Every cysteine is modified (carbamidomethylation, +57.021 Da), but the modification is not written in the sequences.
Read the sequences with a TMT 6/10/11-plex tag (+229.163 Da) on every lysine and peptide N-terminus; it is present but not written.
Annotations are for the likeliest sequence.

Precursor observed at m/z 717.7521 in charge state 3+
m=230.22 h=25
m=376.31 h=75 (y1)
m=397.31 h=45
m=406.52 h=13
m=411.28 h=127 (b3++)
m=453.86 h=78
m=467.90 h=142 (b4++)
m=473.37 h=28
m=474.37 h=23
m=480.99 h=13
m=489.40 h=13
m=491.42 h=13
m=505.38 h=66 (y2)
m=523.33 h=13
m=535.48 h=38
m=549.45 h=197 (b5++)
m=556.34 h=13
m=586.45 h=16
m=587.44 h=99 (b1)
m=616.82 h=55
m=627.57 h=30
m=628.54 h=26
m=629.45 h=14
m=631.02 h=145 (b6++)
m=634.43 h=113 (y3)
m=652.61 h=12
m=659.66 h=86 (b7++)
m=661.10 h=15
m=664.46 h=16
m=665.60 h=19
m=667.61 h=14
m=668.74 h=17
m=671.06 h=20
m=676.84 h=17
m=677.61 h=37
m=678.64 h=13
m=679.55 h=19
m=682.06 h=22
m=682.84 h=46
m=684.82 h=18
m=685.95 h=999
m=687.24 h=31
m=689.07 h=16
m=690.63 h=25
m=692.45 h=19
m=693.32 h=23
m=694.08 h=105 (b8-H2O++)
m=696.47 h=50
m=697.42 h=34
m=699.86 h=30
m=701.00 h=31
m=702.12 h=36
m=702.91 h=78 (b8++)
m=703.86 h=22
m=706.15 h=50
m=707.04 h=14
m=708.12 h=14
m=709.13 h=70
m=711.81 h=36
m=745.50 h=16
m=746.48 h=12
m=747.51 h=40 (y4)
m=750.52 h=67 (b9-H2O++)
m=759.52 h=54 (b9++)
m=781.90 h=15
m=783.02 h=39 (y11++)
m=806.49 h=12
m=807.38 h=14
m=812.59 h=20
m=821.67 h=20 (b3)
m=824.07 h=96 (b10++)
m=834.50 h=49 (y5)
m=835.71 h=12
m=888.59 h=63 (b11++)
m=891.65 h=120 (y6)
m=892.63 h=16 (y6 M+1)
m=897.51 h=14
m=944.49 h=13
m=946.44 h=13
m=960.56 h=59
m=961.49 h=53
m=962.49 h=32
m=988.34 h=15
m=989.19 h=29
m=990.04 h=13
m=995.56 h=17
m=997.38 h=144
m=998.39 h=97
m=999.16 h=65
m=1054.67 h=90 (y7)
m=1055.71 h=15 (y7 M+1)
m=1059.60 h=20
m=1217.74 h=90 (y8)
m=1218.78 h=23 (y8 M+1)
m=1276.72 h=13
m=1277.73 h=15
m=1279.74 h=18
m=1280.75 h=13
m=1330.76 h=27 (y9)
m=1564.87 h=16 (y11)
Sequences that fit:
1) KPHIYYGSLEEK: 99%
Monoisotopic mass: 2150.2344 Da
Precursor error: +0.0 ppm
Share of listed intensity explained: 41%

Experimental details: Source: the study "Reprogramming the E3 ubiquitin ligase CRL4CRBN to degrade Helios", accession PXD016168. The sample comes from Homo sapiens. Sample details: run type: fraction series; strain: Jurkat; material: cells; health: T-cell acute lymphoblastic leukemia cell line; time: 4 hours; tmt channels: vehicle (DMSO) x3, ALV1 1 µM, ALV2 1 µM; fraction: 16. Digestion enzyme: trypsin. Peptides were fragmented with CID and the spectra were recorded on Orbitrap Fusion Lumos. The fragment scans are low resolution (about ±0.5 m/z).